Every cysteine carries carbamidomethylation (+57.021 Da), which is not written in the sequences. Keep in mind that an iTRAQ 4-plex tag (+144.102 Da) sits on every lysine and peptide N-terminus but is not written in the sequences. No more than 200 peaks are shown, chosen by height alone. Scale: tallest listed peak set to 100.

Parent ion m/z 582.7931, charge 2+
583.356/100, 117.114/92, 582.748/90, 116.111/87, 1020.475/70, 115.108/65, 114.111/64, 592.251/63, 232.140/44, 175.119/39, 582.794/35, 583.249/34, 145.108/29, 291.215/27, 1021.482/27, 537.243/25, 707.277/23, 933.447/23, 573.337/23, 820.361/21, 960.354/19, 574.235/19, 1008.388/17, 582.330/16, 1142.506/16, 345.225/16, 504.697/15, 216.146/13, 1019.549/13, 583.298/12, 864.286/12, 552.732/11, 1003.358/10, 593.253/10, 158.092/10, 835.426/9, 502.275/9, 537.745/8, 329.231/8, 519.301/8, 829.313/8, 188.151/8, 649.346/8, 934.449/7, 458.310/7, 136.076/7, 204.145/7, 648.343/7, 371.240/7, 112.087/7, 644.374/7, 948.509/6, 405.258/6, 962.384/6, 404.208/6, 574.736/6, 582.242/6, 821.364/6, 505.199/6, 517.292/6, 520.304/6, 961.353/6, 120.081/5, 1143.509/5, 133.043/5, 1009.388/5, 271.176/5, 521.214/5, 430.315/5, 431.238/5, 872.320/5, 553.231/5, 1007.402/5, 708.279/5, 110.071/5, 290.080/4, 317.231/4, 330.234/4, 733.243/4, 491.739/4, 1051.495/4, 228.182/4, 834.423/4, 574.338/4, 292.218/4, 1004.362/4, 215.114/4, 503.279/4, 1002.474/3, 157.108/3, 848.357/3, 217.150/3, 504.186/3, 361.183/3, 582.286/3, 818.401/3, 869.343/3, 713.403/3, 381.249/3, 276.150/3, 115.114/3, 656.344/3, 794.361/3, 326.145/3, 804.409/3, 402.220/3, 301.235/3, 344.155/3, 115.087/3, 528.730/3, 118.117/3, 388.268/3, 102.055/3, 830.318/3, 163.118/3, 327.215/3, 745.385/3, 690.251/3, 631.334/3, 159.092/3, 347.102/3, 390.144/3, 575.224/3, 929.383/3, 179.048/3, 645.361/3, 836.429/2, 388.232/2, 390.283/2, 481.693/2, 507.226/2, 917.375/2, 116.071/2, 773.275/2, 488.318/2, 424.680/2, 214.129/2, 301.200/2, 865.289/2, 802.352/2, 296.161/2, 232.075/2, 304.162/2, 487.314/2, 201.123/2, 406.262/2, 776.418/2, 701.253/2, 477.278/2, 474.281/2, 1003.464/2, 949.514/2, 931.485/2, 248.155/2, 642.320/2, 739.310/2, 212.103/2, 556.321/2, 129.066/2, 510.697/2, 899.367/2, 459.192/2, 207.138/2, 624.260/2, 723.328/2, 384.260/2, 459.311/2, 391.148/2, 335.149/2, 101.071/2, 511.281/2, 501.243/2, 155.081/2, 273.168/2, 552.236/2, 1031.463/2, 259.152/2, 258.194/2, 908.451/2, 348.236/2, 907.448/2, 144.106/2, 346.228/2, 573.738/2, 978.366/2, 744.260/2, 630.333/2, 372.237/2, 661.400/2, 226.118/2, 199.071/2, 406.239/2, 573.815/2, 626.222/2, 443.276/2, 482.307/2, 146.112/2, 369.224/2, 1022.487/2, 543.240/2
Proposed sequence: SLLDACEGR 0.99
PTMs: only the fixed ones | Elemental formula: C44[13C]3H81N14[15N]O17S | Mass error: -0.9 ppm | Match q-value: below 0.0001 | Protein match: Spectrin beta chain, non-erythrocytic 1 (Sptbn1, Q62261) | Protein's organism: Mus musculus | Measured neutral mass: 1163.572 Da
Assignments:
102.06,imm(E)
112.09,imm(R-NH3)
114.11,reporter ion
115.11,reporter ion
115.11,reporter ion
116.11,reporter ion
117.11,reporter ion
118.12,reporter ion iso1
133.04,imm(C(cam))
145.11,whole tag
146.11,whole tag iso1
157.11,y1-H2O
158.09,y1-NH3
175.12,y1
204.15,a1
214.13,y2-H2O
215.11,y2-NH3
232.14,b1
317.23,a2
327.22,b2-H2O
344.16,y3-NH3
345.23,b2
346.23,b2 iso1
347.10,int DAC
361.18,y3
430.32,a3
458.31,b3
459.31,b3 iso1
504.19,y4-NH3
521.21,y4
573.34,b4
574.24,y5-H2O
575.22,y5-NH3
582.79,p²⁺
583.30,p²⁺ iso1
592.25,y5
593.25,y5 iso1
644.37,b5
690.25,y6-NH3
707.28,y6
708.28,y6 iso1
802.35,y7-H2O
804.41,b6
820.36,y7
821.36,y7 iso1
933.45,b7
934.45,b7 iso1

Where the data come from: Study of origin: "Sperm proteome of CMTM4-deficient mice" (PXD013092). Sample source (organism): Mus musculus. Sample conditions: material: sperm; itraq mix: Cmtm4 knockout and wild type. The sample was digested using trypsin. Instrument for these spectra: Q Exactive.